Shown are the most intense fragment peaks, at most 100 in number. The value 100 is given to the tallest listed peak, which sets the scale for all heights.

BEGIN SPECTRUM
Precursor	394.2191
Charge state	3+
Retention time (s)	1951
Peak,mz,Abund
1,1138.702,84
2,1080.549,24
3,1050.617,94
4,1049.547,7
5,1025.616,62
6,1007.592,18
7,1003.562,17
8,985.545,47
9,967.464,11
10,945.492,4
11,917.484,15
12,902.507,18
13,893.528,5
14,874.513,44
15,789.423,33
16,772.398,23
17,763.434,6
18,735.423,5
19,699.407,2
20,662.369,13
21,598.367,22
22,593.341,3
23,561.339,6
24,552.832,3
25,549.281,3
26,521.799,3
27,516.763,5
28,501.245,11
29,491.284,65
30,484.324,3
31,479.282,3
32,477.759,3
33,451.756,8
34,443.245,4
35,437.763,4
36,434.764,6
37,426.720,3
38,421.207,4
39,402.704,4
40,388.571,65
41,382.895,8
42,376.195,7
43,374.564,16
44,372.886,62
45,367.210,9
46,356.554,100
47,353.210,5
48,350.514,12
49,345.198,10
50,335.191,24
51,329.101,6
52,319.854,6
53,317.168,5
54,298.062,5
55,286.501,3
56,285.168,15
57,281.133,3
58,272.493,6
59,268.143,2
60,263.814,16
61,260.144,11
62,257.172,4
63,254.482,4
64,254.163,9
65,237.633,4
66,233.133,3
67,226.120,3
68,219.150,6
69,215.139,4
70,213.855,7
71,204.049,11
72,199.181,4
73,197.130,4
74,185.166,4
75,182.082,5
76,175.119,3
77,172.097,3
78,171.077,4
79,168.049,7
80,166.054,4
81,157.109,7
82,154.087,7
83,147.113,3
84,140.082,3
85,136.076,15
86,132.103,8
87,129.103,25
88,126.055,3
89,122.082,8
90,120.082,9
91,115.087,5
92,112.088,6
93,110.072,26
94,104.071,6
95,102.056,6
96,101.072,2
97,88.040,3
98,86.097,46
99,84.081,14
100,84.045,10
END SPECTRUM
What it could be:
1) RQPHNRIM(ox)L (99%)
PTMs: oxidation on M8 | Formula: C49H85N19O13S | Calculated monoisotopic mass: 1179.6295 Da | Precursor error: +5.1 ppm | Explained intensity: 31% | Bonds covered: 6 of 8 | Organism: Homo sapiens | Residues the ladder does not order: R1-Q2, P3-H4
Annotation:
84.05: Q-NH3 immonium
86.10: L/I immonium
101.07: Q immonium
110.07: H immonium
112.09: R-NH3 immonium
132.10: y(1)
215.14: y(2)-CH4SO
257.17: a(2)
260.14: b(4)^2+
268.14: b(2)-NH3
285.17: b(2)
317.17: b(5)^2+
372.89: p-CH4SO^3+
443.25: b(7)-NH3^2+
451.76: b(7)^2+
484.32: y(4)-CH4SO
516.76: b(8)-NH3^2+
598.37: y(5)-CH4SO
662.37: y(5)
735.42: y(6)-CH4SO
772.40: b(6)-NH3
789.42: b(6)
874.51: a(7)
902.51: b(7)
985.55: b(8)-CH4SO
1049.55: b(8)

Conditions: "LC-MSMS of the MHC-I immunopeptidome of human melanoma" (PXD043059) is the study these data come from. Sample source (organism): Homo sapiens. Experimental condition: extract: MHC class I immunoprecipitated peptides. Keep in mind that nobody digested this sample with a protease before measuring it. What were the spectra measured on? orbitrap.